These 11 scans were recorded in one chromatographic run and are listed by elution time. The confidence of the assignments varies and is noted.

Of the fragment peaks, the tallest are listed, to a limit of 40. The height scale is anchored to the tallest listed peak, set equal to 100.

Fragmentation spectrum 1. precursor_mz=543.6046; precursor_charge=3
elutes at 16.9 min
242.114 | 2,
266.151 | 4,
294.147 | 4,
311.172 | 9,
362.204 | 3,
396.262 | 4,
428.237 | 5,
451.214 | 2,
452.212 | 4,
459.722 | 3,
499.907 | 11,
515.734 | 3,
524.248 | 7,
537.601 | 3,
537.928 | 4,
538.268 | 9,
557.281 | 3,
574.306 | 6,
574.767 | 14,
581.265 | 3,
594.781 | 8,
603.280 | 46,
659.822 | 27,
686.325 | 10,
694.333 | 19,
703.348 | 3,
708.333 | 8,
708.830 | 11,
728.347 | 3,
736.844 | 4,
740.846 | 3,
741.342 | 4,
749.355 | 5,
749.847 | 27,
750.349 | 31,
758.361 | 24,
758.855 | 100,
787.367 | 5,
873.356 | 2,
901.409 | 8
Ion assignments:
  574.306 y4
  703.348 y5
  459.722 y7^2+
  524.248 y8^2+
  574.767 y9^2+
  603.280 y10^2+
  659.822 y11^2+
  694.333 y12^2+
  758.361 y13^2+
  311.172 b3
  428.237 y3-NH3
  557.281 y4-NH3
  686.325 y5-NH3
  787.367 y6-NH3
  901.409 y7-NH3
  451.214 y7-NH3^2+
  515.734 y8-NH3^2+
  749.355 y13-H2O^2+
  749.847 y13-NH3^2+
  294.147 b3-NH3
  537.601 precursor-H2O^3+
  537.928 precursor-NH3^3+
  750.349 y13-NH3^2+ isotope
Peptide: LQS(-h2o)IGTENTEENRR [90%]
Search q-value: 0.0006; Source protein: Fructose-bisphosphate aldolase A (ALDOA, P04075); Location: 44-57

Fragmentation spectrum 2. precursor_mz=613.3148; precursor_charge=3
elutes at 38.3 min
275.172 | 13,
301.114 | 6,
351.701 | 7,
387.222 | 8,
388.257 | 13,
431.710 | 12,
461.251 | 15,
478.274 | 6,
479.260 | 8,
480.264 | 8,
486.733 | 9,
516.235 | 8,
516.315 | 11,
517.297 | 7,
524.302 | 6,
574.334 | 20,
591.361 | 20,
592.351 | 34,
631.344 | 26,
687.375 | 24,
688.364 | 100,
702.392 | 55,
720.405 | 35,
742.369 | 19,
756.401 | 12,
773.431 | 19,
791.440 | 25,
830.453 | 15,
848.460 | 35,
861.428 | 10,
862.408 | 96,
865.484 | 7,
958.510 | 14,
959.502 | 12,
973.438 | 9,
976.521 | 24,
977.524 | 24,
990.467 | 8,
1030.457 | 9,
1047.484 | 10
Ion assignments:
  275.172 y3
  388.257 y4
  516.315 y5
  631.344 y6
  688.364 y7
  862.408 y8
  431.710 y8^2+
  990.467 y9
  1047.484 y10
  479.260 b4
  592.351 b5
  720.405 b6
  791.440 b7
  848.460 b8
  976.521 b9
  973.438 y9-NH3
  1030.457 y10-NH3
  461.251 b4-H2O
  574.334 b5-H2O
  702.392 b6-H2O
  351.701 b6-H2O^2+
  773.431 b7-H2O
  387.222 b7-H2O^2+
  830.453 b8-H2O
  958.510 b9-H2O
  959.502 b9-NH3
  301.114 internal-GN(deam)Q
  478.274 internal-VHIQ
  977.524 b9 isotope
Peptide: EIVHIQAGQC(pam)GN(deam)QIGAK [60%] or EIVHIQAGQC(pam)GNQ(deam)IGAK [20%] or EIVHLQAGQC(pam)GNQ(deam)IGAK [20%]

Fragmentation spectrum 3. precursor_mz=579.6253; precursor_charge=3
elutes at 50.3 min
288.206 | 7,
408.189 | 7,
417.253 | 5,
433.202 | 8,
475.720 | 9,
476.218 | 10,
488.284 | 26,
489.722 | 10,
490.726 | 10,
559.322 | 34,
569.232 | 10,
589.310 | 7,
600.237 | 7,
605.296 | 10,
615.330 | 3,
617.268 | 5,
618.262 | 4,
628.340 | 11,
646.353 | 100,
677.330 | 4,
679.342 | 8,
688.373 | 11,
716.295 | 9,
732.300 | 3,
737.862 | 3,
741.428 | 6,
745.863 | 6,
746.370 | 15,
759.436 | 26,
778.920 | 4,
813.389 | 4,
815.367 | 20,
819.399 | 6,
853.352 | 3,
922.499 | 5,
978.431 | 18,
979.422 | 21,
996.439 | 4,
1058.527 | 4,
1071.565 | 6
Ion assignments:
  288.206 y2
  488.284 y4
  559.322 y5
  646.353 y6
  759.436 y7
  922.499 y8
  745.863 y14^2+
  819.399 y15^2+
  815.367 b8
  408.189 b8^2+
  978.431 b9
  489.722 b9^2+
  628.340 y6-H2O
  741.428 y7-H2O
  679.342 y13-H2O^2+
Peptide: VFDKD(-h2o)GNGYISAAELR [30%] or VFD(-h2o)KDGNGYISAAELR [30%]
The fragments leave the site open.

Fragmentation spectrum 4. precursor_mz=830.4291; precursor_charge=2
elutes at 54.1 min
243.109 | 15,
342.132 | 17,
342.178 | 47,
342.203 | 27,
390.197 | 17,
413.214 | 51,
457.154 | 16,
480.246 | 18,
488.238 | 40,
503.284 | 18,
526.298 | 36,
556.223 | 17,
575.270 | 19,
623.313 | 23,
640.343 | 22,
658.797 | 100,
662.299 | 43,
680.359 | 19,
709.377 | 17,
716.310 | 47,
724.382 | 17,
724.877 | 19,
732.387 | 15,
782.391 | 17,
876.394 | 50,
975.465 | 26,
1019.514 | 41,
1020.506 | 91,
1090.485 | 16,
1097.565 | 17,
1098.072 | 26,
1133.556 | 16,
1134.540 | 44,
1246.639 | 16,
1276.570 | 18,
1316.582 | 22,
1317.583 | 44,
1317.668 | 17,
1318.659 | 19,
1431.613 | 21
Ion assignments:
  480.246 y4
  680.359 y6
  1019.514 y9
  1133.556 y10
  1246.639 y11
  1317.668 y12
  243.109 b2
  342.178 b3
  413.214 b4
  526.298 b5
  640.343 b6
  623.313 b6-NH3
Peptide: NQVALNPQNTVFDAK picked at isotope +1 [80%] or NQVALNPQN(deam)TVFDAK [5%]
A deamidated peptide is hard to tell from a heavier isotope of the unmodified one.
Source protein: Heat shock 70 kDa protein 1A (HSPA1A, P0DMV8); Location: 57-71

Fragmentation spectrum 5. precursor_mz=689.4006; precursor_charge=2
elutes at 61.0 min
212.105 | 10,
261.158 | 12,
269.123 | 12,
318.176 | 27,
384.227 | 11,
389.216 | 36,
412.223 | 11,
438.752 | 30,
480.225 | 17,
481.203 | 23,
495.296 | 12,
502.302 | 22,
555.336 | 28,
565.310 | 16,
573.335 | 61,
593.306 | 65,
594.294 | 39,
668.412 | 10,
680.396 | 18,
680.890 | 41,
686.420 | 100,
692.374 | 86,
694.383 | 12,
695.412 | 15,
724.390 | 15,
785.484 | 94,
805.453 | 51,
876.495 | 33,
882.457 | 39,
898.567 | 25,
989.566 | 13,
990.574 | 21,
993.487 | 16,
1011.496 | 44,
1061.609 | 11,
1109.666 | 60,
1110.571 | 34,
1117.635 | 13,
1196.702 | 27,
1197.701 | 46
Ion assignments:
  261.158 y2
  318.176 y3
  389.216 y4
  502.302 y5
  573.335 y6
  686.420 y7
  785.484 y8
  898.567 y9
  1109.666 y11
  555.336 y11^2+
  269.123 b3
  480.225 b5
  593.306 b6
  692.374 b7
  805.453 b8
  876.495 b9
  989.566 b10
  1117.635 b12
  565.310 a6
  680.396 precursor-H2O^2+
  680.890 precursor-NH3^2+
  212.105 internal-PN
Peptide: QAS(-h2o)PNIVIALAGNK [60%]

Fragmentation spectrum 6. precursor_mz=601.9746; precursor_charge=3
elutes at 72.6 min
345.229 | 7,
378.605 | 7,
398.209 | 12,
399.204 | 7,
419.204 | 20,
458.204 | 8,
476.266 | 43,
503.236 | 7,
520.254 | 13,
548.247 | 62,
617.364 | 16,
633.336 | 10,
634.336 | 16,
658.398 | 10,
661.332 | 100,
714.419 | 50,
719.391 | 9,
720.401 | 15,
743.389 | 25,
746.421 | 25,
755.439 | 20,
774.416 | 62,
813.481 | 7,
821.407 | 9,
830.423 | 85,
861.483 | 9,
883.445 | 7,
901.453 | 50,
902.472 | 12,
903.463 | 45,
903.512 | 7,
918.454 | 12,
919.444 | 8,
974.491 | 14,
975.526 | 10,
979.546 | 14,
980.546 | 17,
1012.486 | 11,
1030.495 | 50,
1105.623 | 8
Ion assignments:
  345.229 y3
  476.266 y4
  743.389 y7
  830.423 y8
  901.453 y9
  1030.495 y10
  419.204 b3
  548.247 b4
  661.332 b5
  774.416 b6
  903.463 b7
  974.491 b8
  883.445 y9-H2O
  1012.486 y10-H2O
  520.254 a4
  633.336 a5
  746.421 a6
Peptide: RFDEILEASD(-h2o)GIMVAR [80%] or RFDEILEAS(-h2o)DGIMVAR [5%]
The fragments leave the site open.
Source protein: Pyruvate kinase PKM (PKM, P14618); Location: 279-294

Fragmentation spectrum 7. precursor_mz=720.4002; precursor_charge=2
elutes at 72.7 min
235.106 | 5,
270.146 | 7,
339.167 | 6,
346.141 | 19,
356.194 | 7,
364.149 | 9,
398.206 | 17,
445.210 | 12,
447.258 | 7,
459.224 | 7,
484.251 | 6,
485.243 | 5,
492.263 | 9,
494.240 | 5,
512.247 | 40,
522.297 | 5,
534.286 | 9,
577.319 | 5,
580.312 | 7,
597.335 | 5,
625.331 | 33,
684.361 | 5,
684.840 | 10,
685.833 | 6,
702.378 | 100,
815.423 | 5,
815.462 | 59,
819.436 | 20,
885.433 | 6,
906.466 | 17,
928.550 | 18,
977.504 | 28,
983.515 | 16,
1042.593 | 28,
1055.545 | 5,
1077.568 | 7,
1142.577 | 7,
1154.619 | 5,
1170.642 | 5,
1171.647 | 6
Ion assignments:
  447.258 y5
  534.286 y6
  702.378 y8
  815.462 y9
  928.550 y10
  1042.593 y11
  1170.642 y12
  270.146 b3
  398.206 b4
  512.247 b5
  625.331 b6
  684.361 y8-H2O
  577.319 y12-NH3^2+
  494.240 b5-H2O
  1077.568 b11-NH3
  484.251 a5
  597.335 a6
  356.194 internal-LQN
  1171.647 y12 isotope
Peptide: (fo)-GALQNIIPASTGAAK [90%]
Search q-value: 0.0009; Source protein: Glyceraldehyde-3-phosphate dehydrogenase (GAPDH, P04406); Location: 201-215

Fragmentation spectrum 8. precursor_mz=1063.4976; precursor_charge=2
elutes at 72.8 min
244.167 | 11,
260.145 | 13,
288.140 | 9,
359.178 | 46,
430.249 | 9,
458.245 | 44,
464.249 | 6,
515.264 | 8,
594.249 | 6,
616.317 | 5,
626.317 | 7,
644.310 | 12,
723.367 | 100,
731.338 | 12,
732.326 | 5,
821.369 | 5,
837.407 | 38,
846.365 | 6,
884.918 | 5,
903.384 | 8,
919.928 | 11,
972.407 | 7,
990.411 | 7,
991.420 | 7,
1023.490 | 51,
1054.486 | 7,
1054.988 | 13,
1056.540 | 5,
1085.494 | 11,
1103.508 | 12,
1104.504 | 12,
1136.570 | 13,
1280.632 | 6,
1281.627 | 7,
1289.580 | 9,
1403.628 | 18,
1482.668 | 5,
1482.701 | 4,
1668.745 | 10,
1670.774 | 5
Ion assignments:
  244.167 y2
  626.317 y6
  723.367 y7
  837.407 y8
  1023.490 y9
  1136.570 y10
  1280.632 y12
  1482.701 y14
  1668.745 y16
  919.928 y18^2+
  288.140 b2
  359.178 b3
  458.245 b4
  515.264 b5
  644.310 b6
  731.338 b7
  846.365 b8
  903.384 b9
  990.411 b10
  1103.508 b11
  1289.580 b12
  1403.628 b13
  972.407 b10-H2O
  1085.494 b11-H2O
  1482.668 b14-H2O
  260.145 a2
  430.249 a4
  616.317 a6
  1054.486 precursor-H2O^2+
  1054.988 precursor-NH3^2+
  991.420 b10 isotope
  1104.504 b11 isotope
  1281.627 y12 isotope
Peptide: C(pam)IAVGESDGSIWNPDGID(-h2o)PK [45%] or C(pam)IAVGESDGSIWNPD(-h2o)GIDPK [45%]
The fragments leave the site open.

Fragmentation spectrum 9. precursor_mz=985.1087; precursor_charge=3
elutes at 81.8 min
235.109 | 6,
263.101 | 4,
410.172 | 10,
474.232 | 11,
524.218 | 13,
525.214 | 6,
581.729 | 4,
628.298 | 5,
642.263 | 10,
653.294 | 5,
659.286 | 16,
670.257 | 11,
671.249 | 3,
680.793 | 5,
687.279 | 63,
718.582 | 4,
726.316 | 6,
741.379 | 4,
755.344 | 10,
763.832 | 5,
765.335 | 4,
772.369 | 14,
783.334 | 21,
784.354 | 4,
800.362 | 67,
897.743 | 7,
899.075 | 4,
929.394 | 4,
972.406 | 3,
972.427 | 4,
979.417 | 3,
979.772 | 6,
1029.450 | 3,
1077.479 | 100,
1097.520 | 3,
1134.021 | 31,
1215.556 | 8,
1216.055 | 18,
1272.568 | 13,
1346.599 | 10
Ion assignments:
  474.232 y4
  726.316 y6
  581.729 y9^2+
  763.832 y13^2+
  972.406 y17^2+
  1077.479 y19^2+
  1134.021 y20^2+
  1215.556 y21^2+
  1272.568 y22^2+
  897.743 y23^3+
  263.101 b2
  410.172 b3
  524.218 b4
  687.279 b5
  800.362 b6
  1097.520 b9
  670.257 b5-NH3
  783.334 b6-NH3
  235.109 a2
  659.286 a5
  772.369 a6
  979.417 precursor-NH3^3+
  628.298 internal-PLSSQD
  1216.055 y21^2+ isotope
Peptide: DFFNYLPLSSQDPAPVREC(triox)HDPSDR [35%]

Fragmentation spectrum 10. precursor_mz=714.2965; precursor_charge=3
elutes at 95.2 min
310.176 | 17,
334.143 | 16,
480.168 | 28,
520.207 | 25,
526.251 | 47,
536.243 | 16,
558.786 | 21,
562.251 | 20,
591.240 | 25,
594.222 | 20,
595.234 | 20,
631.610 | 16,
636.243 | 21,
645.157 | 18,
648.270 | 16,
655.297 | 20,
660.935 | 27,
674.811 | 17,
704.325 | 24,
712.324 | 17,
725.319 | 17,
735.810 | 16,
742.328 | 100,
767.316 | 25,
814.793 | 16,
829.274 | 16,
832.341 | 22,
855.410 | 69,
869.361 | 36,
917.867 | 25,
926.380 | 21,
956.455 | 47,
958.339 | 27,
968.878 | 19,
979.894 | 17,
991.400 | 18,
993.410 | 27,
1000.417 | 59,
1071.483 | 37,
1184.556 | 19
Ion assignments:
  310.176 y2
  526.251 y4
  655.297 y5
  742.328 y6
  855.410 y7
  956.455 y8
  1071.483 y9
  536.243 y9^2+
  1184.556 y10
  926.380 y16^2+
  520.207 b5
  591.240 b6
  704.325 b7
  767.316 y13-NH3^2+
  917.867 y16-NH3^2+
  991.400 y17-NH3^2+
  334.143 internal-AFD
  480.168 internal-IAE(fe)L
Peptide: AAFDDAIAELDTLSEESYK, carrying an iron(III) ion in place of three protons (+52.911 Da) at an undetermined site [90%]
Source protein: 14-3-3 protein epsilon (YWHAE, P62258); Location: 197-215

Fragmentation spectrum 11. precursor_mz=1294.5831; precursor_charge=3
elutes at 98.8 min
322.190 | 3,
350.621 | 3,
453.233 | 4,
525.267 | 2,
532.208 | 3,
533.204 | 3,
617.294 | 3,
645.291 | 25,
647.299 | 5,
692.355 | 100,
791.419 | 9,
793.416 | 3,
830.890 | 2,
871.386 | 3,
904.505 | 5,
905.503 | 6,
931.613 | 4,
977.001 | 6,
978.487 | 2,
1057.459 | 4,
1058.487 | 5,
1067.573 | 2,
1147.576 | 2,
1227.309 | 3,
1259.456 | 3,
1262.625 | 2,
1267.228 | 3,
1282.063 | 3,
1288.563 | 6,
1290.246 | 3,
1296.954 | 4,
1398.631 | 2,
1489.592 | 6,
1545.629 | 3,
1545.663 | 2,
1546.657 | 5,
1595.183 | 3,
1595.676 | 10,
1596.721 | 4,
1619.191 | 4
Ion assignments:
  322.190 y2
  453.233 y3
  692.355 y6
  791.419 y7
  904.505 y8
  1067.573 y9
  1058.487 y19^2+
  1282.063 y24^2+
  532.208 b4
  645.291 b5
  871.386 b7
  1057.459 b8
  617.294 a5
  1288.563 precursor-NH3^3+
  905.503 y8 isotope
Peptide: C(pam)VEELPEWNFDGSSTLQSEGSNSDMYLVPAAMFR picked at isotope +1 [65%] or C(pam)VEELPEWN(deam)FDGSSTLQSEGSNSDMYLVPAAMFR [15%] or C(pam)VEELPEWNFDGSSTLQSEGSN(deam)SDMYLVPAAMFR [5%]
Source protein: Glutamine synthetase (GLUL, P15104); Location: 53-86

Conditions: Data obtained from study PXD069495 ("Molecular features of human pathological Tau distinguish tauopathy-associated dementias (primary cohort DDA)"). The sample originates from Homo sapiens. Sample conditions: material: cerebral cortex; clinical group: chronic traumatic encephalopathy; extract: sarkosyl-insoluble fraction. Peptides were produced with trypsin as the protease. What were the spectra measured on? timsTOF Pro.